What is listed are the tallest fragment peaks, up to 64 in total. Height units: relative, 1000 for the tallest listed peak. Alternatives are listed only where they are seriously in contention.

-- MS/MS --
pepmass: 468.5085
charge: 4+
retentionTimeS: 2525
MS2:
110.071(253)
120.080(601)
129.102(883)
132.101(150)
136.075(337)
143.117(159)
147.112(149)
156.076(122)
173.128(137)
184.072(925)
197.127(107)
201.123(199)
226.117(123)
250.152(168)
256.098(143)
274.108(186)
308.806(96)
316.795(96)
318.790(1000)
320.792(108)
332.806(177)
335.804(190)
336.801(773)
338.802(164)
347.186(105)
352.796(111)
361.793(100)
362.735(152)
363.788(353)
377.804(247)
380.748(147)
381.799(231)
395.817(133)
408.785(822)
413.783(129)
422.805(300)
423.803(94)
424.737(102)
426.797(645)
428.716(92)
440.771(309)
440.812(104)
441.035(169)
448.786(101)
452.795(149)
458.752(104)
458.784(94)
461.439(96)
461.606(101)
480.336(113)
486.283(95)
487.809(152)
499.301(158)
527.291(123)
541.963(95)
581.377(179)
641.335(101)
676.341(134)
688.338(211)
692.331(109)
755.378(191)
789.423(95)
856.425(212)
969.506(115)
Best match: LSANKQFLLTNNGHSVK (high)
Elemental formula: C82H135N25O25
Theoretical neutral mass: 1870.0061 Da
Share of listed intensity explained: 22%
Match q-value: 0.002
Species: Homo sapiens
Precursor neutral mass: 1870.005 Da
Order not shown by the fragments: L1-S2, A3-F7, G13-V16
Matched peaks: 129.102 y1-H2O; 120.080 imm F; 110.071 imm H; 856.425 y8; 201.123 b2; 755.378 y7; 147.112 y1; 173.128 a2; 527.291 y5; 969.506 y9; 641.335 y6; 789.423 b7; 428.716 y8^2

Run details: Sample organism: Homo sapiens. HLA ligandomics of clear cell renal cell carcinoma tumors, paired non-tumor kidney tissue and benign tissues was used to find tumor-exclusive HLA-presented peptides. These were intersected with ccRCC-enriched pathway genes from transcriptomics to propose immunotherapy targets. Experimental condition: material: tumor tissue; clinical group: clear cell renal cell carcinoma; extract: HLA class II peptides (Tü39 and L243 immunoprecipitation). No protease step here; the peptides were measured undigested. The mass spectrometer used was LTQ Orbitrap, with HCD as the fragmentation method.